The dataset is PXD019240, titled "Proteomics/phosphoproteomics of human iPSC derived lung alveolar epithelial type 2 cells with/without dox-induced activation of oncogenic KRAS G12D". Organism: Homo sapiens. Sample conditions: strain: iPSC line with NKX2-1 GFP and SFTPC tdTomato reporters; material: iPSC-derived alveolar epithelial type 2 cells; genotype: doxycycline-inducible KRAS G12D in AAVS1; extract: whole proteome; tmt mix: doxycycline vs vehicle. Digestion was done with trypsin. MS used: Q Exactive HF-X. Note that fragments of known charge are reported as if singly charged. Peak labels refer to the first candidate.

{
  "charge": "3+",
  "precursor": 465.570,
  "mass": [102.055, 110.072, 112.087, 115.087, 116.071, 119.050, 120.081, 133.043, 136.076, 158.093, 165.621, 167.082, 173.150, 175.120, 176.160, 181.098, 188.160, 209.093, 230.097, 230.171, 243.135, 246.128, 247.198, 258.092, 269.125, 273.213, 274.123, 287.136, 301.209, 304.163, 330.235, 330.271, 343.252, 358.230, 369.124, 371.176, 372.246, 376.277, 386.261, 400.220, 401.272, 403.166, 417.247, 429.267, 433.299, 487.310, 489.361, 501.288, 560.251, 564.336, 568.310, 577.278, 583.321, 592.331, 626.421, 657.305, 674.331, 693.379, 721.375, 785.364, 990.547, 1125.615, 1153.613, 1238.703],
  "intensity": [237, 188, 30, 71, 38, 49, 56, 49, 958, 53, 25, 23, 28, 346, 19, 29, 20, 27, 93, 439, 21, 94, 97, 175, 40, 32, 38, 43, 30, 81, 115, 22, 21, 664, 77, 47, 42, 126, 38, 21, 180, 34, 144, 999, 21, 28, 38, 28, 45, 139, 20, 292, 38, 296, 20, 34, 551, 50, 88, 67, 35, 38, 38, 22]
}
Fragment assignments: b2 = 429.267, Y immonium = 136.076, b1 = 358.230, y5 = 674.331, cleaved tag = 230.171, y1 = 175.120, b3 = 592.331, y4 = 577.278, E immonium = 102.055, a2 = 401.272, int(PC(cam)) = 258.092, y3 = 417.247, a3 = 564.336, a1 = 330.235, int(C(cam)L-CO) = 246.128, int(PC(cam)-CO) = 230.097, b4 = 721.375, y2 = 304.163, y6-H2O = 785.364, y1-NH3 = 158.093, a4 = 693.379, C(cam) immonium = 133.043, int(PC(cam)L) = 371.176, y4-NH3 = 560.251, y2-NH3 = 287.136, int(C(cam)L) = 274.123, int(C(cam)LE) = 403.166, y5-NH3 = 657.305, R-NH3 immonium = 112.087, y3-NH3 = 400.220, int(LE) = 243.135
Hits:
  (tmt)-QAYEPC(cam)LER (confident)
PTMs: a TMT 6/10/11-plex tag on the N-terminus and carbamidomethylation on C6
Calculated monoisotopic mass: 1393.6863 Da
From protein: Unconventional myosin-Ib (MYO1B, O43795)
Residues: 636-644
Taxon: Homo sapiens
Neutral mass: 1393.688 Da